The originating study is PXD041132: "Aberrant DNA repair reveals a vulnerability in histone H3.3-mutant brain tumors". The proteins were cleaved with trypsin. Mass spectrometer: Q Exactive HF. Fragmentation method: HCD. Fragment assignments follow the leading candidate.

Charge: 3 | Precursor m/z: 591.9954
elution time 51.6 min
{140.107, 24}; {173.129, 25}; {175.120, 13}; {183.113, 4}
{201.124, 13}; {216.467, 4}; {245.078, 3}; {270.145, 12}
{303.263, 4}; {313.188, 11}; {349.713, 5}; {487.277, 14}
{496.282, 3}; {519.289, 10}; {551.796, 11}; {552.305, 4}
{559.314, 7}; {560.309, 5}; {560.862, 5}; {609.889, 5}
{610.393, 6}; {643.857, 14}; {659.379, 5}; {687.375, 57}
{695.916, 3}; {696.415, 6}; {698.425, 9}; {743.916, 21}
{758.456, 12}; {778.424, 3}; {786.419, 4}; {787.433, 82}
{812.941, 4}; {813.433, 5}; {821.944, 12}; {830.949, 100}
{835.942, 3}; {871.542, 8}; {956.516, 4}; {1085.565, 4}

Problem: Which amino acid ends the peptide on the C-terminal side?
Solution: Arginine, written R.

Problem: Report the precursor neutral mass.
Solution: 1772.964 Da = 3 × (m/z − 1.00728).

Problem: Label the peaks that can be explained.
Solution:
y1 175.120
y8^2 487.277
y9^2 551.796
y10^2 643.857
y11^2 687.375
y12^2 743.916
y12^3 496.282
y13^2 787.433
y14^2 830.949
b2 201.124
y6-NH3 786.419
y8-NH3 956.516
y9-NH3 1085.565
y13-H2O^2 778.424
y14-H2O^2 821.944
b2-H2O 183.113
b3-H2O 270.145
a2 173.129

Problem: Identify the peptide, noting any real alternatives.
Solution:
  ISSLSK(+56.03)EGLIERTER	very likely, 90%